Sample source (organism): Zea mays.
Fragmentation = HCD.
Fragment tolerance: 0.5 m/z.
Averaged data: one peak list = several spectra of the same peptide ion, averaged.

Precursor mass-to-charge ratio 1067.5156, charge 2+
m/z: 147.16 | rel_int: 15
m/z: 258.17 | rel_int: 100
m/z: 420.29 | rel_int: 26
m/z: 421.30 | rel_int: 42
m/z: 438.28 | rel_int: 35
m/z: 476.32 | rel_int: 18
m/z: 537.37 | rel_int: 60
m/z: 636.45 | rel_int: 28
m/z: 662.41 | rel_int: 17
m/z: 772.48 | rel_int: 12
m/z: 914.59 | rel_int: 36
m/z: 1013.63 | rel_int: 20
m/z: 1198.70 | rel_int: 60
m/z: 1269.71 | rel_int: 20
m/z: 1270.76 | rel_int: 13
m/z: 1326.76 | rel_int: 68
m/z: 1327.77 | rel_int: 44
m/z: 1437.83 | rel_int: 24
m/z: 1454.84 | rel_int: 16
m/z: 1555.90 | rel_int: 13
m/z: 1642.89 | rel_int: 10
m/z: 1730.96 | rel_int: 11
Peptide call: AWFSSTQGAGEVGGYVVQYK
Estimated probability: 99%
Mods: none
Elemental formula: C98H140N24O30
Intensity explained: 86%
Backbone bonds with an ion: 11 of 19
Order not shown by the fragments: A1-W2, F3-S4, G10-Y15, Q18-Y19
Interpreted peaks:
| m/z | ion |
|---|---|
| 147.16 | y1+ +K |
| 438.28 | y3+ +QY |
| 537.37 | y4+ +V |
| 636.45 | y5+ +V |
| 1198.70 | y11+ |
| 1269.71 | y12+ +A |
| 1326.76 | y13+ +G |
| 1454.84 | y14+ +Q |
| 1555.90 | y15+ +T |
| 1642.89 | y16+ +S |
| 258.17 | b2+ +AW |
| 420.29 | y3-H2O+ |
| 421.30 | y3-NH3+ |
| 1437.83 | y14-NH3+ |
| 662.41 | b6-H2O+ |
| 1270.76 | y12+ 13C |
| 1327.77 | y13+ 13C |